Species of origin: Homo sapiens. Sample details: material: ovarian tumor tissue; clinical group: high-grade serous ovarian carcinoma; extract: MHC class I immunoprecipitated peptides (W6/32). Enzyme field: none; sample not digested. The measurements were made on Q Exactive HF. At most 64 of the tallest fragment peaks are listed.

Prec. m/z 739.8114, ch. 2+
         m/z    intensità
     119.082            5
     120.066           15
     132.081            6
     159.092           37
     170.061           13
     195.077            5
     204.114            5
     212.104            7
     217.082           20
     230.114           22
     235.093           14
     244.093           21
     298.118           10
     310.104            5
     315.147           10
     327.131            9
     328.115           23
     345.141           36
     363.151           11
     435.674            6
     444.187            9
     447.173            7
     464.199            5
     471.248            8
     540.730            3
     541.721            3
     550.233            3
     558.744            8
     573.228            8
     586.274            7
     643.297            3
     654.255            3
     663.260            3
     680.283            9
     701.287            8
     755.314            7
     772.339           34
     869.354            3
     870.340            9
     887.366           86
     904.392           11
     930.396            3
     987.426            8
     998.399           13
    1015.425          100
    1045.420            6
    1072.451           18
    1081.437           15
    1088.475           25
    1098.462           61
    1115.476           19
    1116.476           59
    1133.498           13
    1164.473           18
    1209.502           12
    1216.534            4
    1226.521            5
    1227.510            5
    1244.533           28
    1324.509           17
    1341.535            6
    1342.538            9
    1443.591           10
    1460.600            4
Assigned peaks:
mz,ion
1015.425,b8
887.366,b7
1098.462,b9-18
1116.476,b9
159.092,Imm-W
345.141,y3-18
772.339,b6
1244.533,b10
1088.475,a9
230.114,internal QT
244.093,internal DQ
217.082,y2-18
1164.473,y10
120.066,y1
235.093,y2
998.399,b8-17
363.151,y3
298.118,b2-17
315.147,b2
870.340,b7-17
444.187,b7^2+
680.283,b11^2+
1342.538,b11-17
987.426,a8
471.248,b3
558.744,b9^2+
447.173,y4-17
212.104,internal QT-18
586.274,b4
755.314,b6-17
435.674,b7-17^2+
1227.510,b10-17
1226.521,b10-18
464.199,y4
1216.534,a10
869.354,b7-18
550.233,b9-17^2+
643.297,b5
Suggested sequence: WQRDGEDQTQDT (very strong)
Mods: none | Formula: C59H87N19O26 | Explained intensity: 76% | Neutral mass: 1477.608 Da | Stretches of unproven order: W1-Q2